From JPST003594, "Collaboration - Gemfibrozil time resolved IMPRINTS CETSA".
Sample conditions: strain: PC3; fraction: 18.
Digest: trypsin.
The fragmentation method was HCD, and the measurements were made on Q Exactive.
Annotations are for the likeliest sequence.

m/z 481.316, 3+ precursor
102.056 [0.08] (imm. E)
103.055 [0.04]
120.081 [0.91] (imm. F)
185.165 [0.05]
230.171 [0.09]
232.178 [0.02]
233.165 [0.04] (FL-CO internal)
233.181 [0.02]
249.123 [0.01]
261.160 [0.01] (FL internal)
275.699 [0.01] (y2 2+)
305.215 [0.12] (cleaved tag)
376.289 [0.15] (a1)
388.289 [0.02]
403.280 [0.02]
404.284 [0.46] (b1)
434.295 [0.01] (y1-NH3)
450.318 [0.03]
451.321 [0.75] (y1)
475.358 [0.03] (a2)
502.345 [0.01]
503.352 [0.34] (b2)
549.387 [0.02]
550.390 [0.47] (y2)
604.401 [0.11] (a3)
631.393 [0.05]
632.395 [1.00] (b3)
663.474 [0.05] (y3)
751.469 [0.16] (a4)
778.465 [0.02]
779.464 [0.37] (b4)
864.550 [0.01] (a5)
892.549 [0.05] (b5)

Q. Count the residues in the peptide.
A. A total of 7 residues.

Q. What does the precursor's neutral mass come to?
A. It comes to 1440.926 Da, via (m/z − 1.00728) × 3.

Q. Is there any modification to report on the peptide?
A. Reportable modification: yes; a TMTpro tag on the N-terminus and a TMTpro tag on K7.

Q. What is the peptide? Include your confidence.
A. [TMTpro]-VVEFLVK[TMTpro] (0.99)